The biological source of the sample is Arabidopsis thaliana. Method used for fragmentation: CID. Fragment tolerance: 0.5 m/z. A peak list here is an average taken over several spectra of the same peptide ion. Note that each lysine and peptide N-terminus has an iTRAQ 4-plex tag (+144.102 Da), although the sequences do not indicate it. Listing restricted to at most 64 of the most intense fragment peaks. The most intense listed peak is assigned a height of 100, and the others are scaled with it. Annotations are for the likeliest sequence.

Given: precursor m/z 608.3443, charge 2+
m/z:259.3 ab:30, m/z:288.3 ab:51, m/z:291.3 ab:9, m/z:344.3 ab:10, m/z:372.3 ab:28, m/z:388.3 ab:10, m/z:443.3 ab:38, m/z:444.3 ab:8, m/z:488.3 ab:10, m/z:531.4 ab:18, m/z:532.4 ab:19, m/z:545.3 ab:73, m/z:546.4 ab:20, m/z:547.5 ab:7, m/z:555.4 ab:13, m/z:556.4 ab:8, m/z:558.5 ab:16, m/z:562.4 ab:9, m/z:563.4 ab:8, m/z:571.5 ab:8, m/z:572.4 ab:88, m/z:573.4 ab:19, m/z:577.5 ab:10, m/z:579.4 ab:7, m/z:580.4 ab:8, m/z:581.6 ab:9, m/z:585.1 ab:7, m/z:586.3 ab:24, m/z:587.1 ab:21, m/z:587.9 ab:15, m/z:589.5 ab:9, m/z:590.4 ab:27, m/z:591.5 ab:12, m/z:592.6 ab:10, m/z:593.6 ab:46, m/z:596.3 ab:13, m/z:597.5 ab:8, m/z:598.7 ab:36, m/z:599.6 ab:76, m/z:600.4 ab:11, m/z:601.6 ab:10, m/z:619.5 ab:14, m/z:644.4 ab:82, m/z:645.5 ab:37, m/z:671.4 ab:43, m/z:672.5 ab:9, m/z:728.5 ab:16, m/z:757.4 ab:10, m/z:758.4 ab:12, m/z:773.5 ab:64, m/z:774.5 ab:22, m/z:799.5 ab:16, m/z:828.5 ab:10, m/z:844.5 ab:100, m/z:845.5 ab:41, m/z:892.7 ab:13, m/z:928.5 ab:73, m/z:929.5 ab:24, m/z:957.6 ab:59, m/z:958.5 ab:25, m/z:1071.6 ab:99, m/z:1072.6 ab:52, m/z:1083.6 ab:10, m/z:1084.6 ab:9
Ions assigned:
m/z 288.3: y(2) +IR
m/z 488.3: y(4) +AE
m/z 545.3: y(5) +G
m/z 644.4: y(6) +V
m/z 773.5: y(7) +E
m/z 844.5: y(8) +A
m/z 957.6: y(9) +I
m/z 259.3: b(1) +N
m/z 372.3: b(2) +I
m/z 443.3: b(3) +A
m/z 572.4: b(4) +E
m/z 671.4: b(5) +V
m/z 728.5: b(6) +G
m/z 799.5: b(7) +A
m/z 928.5: b(8) +E
m/z 555.4: b(4)-NH3
m/z 344.3: a(2)
m/z 599.6: parent-H2O^2
m/z 444.3: b(3)+i
m/z 546.4: y(5)+i
m/z 573.4: b(4)+i
m/z 645.5: y(6)+i
m/z 672.5: b(5)+i
m/z 774.5: y(7)+i
m/z 845.5: y(8)+i
m/z 929.5: b(8)+i
m/z 958.5: y(9)+i
Peptide matches: {"NIAEVGAEIR": 0.99}
Formula: C49[13C]3H90N15[15N]O17
Theoretical neutral mass: 1214.6741 Da
Source protein: Protein TOC75-3, chloroplastic (TOC75-3, Q9STE8)
Location: 736-745